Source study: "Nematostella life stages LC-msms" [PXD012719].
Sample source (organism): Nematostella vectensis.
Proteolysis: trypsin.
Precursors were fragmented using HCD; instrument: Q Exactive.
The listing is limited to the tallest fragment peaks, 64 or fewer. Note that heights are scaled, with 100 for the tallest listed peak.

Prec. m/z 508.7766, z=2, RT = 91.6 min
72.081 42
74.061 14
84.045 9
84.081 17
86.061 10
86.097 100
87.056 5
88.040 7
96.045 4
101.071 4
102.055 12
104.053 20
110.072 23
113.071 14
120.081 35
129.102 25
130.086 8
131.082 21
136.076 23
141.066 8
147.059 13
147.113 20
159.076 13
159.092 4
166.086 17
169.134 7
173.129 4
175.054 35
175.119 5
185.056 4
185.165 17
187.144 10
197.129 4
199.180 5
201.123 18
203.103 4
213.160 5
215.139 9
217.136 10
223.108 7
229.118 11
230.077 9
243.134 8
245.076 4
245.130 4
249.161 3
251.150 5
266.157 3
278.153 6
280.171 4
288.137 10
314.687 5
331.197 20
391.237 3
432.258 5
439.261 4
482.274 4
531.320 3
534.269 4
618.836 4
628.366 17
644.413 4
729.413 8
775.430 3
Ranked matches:
1) [Carbamyl]-MITPSLPSK | probable, 90%
Theoretical neutral mass: 1015.5372 Da; Share of listed intensity explained: 42%; Backbone bonds with an ion: 6 of 8; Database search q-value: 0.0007; From protein: Kazal-like domain-containing protein (NEMVEDRAFT_v1g113718, A7SCV7); Protein positions: 93-101; Taxon: Nematostella vectensis; Observed mass: 1015.539 Da; Order not shown by the fragments: S5-L6, P7-S8
Fragment ions: Imm-T = 74.061, Imm-K-NH3 = 84.081, Imm-L/I = 86.097, Imm-M = 104.053, y1-H2O = 129.102, y1-NH3 = 130.086, a1 = 147.059, y1 = 147.113, b1 = 175.054, y5++ = 266.157, b2 = 288.137, y6++ = 314.687, y3 = 331.197, y6 = 628.366, y7 = 729.413